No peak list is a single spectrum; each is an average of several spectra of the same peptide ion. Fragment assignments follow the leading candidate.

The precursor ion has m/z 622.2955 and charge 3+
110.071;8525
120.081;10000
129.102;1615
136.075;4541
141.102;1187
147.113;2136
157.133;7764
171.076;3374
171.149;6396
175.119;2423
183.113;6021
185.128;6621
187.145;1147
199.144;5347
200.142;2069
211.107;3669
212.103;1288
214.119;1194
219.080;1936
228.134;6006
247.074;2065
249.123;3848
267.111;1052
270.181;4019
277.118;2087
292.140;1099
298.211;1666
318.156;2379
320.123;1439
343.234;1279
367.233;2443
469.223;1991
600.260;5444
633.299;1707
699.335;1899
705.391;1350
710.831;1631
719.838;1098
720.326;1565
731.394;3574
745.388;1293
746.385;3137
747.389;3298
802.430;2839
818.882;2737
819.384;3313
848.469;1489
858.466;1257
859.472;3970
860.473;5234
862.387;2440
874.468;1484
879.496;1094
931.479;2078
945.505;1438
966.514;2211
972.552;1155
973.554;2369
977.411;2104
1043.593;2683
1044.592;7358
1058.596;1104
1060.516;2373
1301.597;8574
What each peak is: 110.071 -> imm. H, 228.134 -> b_2, 600.260 -> y_4, 136.075 -> imm. Y, 211.107 -> b_2-NH3, 819.384 -> y_13^2, 862.387 -> y_6, 175.119 -> y_1, 977.411 -> y_7, 200.142 -> a_2, 469.223 -> y_3, 699.335 -> y_5, 633.299 -> b_11^2, 720.326 -> y_11^2
Putative peptide: LNPTHPN[Deamidated]IDYVMYMR
Match confidence: fair, 80%
Not ruled out: LN[Deamidated]PTHPNIDYVMYMR - speculative, 15%
Species: Escherichia coli

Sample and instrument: Species sampled: Escherichia coli. Precursors were fragmented using HCD.